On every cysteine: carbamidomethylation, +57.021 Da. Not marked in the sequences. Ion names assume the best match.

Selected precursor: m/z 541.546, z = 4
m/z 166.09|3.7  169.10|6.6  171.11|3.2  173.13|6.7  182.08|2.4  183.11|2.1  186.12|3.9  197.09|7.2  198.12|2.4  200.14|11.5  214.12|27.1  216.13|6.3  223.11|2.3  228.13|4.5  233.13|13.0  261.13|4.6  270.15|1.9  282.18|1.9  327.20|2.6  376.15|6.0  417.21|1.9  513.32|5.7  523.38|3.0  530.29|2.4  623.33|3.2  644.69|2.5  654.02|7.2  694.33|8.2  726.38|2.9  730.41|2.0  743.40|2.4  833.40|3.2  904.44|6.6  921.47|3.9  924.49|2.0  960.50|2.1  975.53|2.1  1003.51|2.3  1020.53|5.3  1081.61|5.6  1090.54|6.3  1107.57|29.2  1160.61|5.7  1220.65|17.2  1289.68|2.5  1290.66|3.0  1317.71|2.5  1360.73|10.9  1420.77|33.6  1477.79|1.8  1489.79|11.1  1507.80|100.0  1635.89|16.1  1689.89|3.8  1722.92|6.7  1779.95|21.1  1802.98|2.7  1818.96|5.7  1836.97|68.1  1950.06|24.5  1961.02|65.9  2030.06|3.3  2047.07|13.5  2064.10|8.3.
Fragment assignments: y1 = 166.09; y2 = 223.11; y8 = 694.33; y10 = 921.47; y11 = 1020.53; y12 = 1107.57; y13 = 1220.65; y15 = 1420.77; y16 = 1507.80; y17 = 1635.89; y18 = 1722.92; y19 = 1779.95; y20 = 1836.97; y21 = 1950.06; y21^2 = 975.53; y22 = 2064.10; b2 = 214.12; b3 = 327.20; b8 = 743.40; y9-NH3 = 833.40; y9-NH3^2 = 417.21; y10-NH3 = 904.44; y11-NH3 = 1003.51; y12-NH3 = 1090.54; y14-H2O = 1289.68; y14-NH3 = 1290.66; y16-H2O = 1489.79; y20-H2O = 1818.96; y22-NH3 = 2047.07; b2-NH3 = 197.09; b8-NH3 = 726.38; a2 = 186.12; internal LG = 171.11; internal SK-H2O = 198.12; internal NL-CO = 200.14; internal SK = 216.13; internal NL = 228.13
Sequences that fit: {"VNLGGSKSISISVARGGGRGSGF": "very strong, 99%"}
Formula: C91H155N31O30
Theoretical neutral mass: 2162.1556 Da
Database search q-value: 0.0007
Taxon: Homo sapiens
Measured neutral mass: 2162.155 Da
Order not fixed by the main ion series: I9-S10, A14-R15, G16-S21

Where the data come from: Organism: Caenorhabditis elegans. Experimental condition: strain: syp-4::ha(ie29); gfp::cosa-1(meIs8); genotype: HA-tagged SYP-4, GFP-tagged COSA-1; material: meiotic nuclei from germline; time: young adult (48 hours after L1); medium: peptone-enriched nematode growth medium with E. coli OP50; treatment: bait: anti-HA antibody (SYP-4::HA); extract: anti-HA immunoprecipitation, in-gel digestion. Digestion enzyme: chymotrypsin.